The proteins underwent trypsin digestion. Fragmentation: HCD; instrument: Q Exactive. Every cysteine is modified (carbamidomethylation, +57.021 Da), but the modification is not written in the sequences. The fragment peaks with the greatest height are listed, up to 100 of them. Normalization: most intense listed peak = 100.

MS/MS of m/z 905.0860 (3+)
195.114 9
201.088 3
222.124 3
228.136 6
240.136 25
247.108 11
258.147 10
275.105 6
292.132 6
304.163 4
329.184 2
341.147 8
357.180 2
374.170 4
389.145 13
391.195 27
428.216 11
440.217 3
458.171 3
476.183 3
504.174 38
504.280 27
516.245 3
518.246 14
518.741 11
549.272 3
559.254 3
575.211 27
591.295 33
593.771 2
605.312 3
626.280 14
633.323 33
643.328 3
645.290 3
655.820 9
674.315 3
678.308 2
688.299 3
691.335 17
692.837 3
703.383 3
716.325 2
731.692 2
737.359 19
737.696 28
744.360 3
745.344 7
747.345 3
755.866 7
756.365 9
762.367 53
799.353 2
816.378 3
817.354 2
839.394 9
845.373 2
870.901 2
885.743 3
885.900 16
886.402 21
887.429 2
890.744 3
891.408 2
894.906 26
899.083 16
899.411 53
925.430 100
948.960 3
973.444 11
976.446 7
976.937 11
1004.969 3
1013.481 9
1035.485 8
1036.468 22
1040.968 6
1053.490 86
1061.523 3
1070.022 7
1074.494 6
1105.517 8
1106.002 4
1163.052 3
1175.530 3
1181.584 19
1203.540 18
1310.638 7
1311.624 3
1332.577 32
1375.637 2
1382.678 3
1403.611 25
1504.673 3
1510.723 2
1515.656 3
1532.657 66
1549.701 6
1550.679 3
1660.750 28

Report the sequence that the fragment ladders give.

The precursor, m/z 905.0860 with charge state 3+, has neutral mass 2712.236 Da.

y ladder as read from the C-terminus, with water plus a proton (19.018) as the base:
y2 304.163: +285.145 = possibly E + R, or V + W (order not shown)
y3 391.195: +87.032 = S
y4 504.280: +113.085 = L/I
y5 633.323: +129.043 = E
y6 762.367: +129.044 = E
y7 925.430: +163.063 = Y
y8 1053.490: +128.060 = Q
y9 1181.584: +128.094 = K
y10 1310.638: +129.054 = E
y12 1510.723: +200.085 = possibly A + E (order not shown)
Interval from the last y ion to the full peptide (MH+): 1202.52 = a stretch that the mass alone does not identify

Starting from a proton (1.007), the b series reads from the N-terminus:
b(n) 275.105: +274.098 = a stretch that the mass alone does not identify
b(n) 389.145: +114.040 = N
b(n) 504.174: +115.029 = D
b(n) 575.211: +71.037 = A
b(n) 688.299: +113.088 = L/I
b(n) 817.354: +129.055 = E
b(n) 973.444: +156.090 = R
b(n) 1074.494: +101.050 = T
b(n) 1203.540: +129.046 = E
b(n) 1332.577: +129.037 = E
b(n) 1403.611: +71.034 = A
b(n) 1532.657: +129.046 = E
b(n) 1660.750: +128.093 = K

These singly charged ions give only part of the sequence: (274.098 Da)NDALERTEEAEKQYEELS(285.145 Da). Leu and Ile weigh the same, so both are written L.

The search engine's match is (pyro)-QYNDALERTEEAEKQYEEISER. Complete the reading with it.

(pyro)-QY accounts for the 274.098 gap (calc. 274.095).
ER accounts for the 285.145 gap (calc. 285.144).
Peptide mass: 2712.215 Da (calculated).

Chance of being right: 0.99
Peak annotations:
201.088 → int. EA
240.136 → int. EK-H2O
247.108 → a2
258.147 → int. EK
275.105 → b2
292.132 → int. QY
304.163 → y2
329.184 → int. AEK
374.170 → y3-NH3
389.145 → b3
391.195 → y3
476.183 → a4
504.174 → b4
504.280 → y4
516.245 → int. ERTE
518.246 → y8-H2O^2
518.741 → y8-NH3^2
549.272 → int. EKQY
575.211 → b5
591.295 → y9^2
633.323 → y5
655.820 → y10^2
688.299 → b6
691.335 → y11^2
744.360 → y6-H2O
745.344 → y6-NH3
747.345 → y12-NH3^2
755.866 → y12^2
756.365 → y12^2 isotope
762.367 → y6
817.354 → b7
870.901 → y14^2
885.900 → b15-H2O^2
886.402 → b15-NH3^2
894.906 → b15^2
899.083 → precursor-H2O^3
899.411 → precursor-NH3^3
925.430 → y7
948.960 → y15^2
973.444 → b8
976.446 → b16^2
1004.969 → y16-NH3^2
1013.481 → y16^2
1035.485 → y8-H2O
1036.468 → y8-NH3
1040.968 → b17^2
1053.490 → y8
1061.523 → y17-NH3^2
1070.022 → y17^2
1074.494 → b9
1163.052 → y19^2
1181.584 → y9
1203.540 → b10
1310.638 → y10
1332.577 → b11
1403.611 → b12
1510.723 → y12
1515.656 → b13-NH3
1532.657 → b13
1660.750 → b14